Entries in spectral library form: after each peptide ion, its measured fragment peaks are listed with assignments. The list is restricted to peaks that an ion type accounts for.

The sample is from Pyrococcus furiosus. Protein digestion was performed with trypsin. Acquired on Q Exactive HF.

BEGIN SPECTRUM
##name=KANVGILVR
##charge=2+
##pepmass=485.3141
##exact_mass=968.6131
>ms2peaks
175.12:47 <y1>
182.13:24 <b2-H2O>
183.11:18 <b2-NH3>
200.14:22 <b2>
297.16:13 <b3-NH3>
476.80:15 <p-NH3++>
557.38:69 <y5>
656.44:21 <y6>
770.48:70 <y7>
841.53:100 <y8>
END SPECTRUM
Confidence: 0.99

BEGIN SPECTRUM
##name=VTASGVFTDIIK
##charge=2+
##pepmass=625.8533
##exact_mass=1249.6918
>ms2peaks
120.08:15 <Imm-F>
129.10:15 <y1-H2O>
147.11:17 <y1>
183.11:100 <b2-H2O>
201.12:64 <b2>
254.15:22 <b3-H2O>
260.20:17 <y2>
364.15:11 <int(FTD)>
373.28:10 <y3>
477.23:9 <int(FTDI)>
589.35:22 <y5>
736.42:36 <y6>
979.54:18 <y9>
1050.58:33 <y10>
END SPECTRUM
Confidence: 0.99